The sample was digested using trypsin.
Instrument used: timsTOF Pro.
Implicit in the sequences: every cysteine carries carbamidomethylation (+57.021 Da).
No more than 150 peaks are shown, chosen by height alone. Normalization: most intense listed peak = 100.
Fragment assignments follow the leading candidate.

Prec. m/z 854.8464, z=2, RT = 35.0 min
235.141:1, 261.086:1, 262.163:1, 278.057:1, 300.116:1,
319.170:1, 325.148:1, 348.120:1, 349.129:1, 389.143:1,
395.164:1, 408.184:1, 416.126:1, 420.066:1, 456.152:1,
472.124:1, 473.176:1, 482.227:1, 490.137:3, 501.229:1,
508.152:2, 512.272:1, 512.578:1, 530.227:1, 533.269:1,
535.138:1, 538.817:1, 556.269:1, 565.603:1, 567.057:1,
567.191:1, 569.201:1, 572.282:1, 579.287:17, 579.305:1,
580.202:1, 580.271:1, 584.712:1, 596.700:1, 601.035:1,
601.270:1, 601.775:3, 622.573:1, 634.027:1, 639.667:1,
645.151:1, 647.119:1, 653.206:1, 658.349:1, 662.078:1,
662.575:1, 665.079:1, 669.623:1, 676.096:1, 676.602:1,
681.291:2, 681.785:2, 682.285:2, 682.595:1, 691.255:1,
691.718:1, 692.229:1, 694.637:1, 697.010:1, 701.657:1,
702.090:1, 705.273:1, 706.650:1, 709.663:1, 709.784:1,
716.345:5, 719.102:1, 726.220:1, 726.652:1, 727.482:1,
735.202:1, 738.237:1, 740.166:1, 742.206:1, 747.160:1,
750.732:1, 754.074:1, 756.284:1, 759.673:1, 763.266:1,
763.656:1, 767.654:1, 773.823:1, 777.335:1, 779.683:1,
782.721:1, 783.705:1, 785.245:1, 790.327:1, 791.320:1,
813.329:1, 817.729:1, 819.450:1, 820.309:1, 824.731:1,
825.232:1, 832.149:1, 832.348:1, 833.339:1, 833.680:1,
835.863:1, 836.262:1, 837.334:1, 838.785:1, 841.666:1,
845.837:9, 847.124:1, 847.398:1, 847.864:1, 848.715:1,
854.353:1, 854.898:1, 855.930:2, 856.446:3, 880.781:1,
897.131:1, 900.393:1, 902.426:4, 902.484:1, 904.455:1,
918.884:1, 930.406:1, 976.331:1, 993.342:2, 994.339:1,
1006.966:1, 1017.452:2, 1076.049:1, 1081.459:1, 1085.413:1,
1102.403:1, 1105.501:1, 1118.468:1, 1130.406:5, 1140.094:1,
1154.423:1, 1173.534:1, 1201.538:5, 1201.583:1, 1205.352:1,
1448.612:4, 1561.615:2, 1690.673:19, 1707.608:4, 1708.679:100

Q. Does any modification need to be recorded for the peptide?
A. No modifications to list.

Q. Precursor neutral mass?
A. 1707.678 Da, calculated as (m/z − 1.00728) × 2.

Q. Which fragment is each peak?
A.
b2	261.086
int(PSD)	300.116
y3	319.170
b3	348.120
int(SDW)	389.143
b4-18	490.137
b4	508.152
y5	579.287
y10^2	601.270
y11^2	681.291
b6	692.229
y6	716.345
y13^2	790.327
parent-18^2	845.837
y7	902.426
b8	993.342
b8 isotope	994.339
y8	1017.452
a9	1102.403
b9	1130.406
y10	1201.538
y12	1448.612
y13-18	1561.615
parent	1708.679

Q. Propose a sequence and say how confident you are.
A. EMSCPSDWHPYGSR
Estimated confidence: high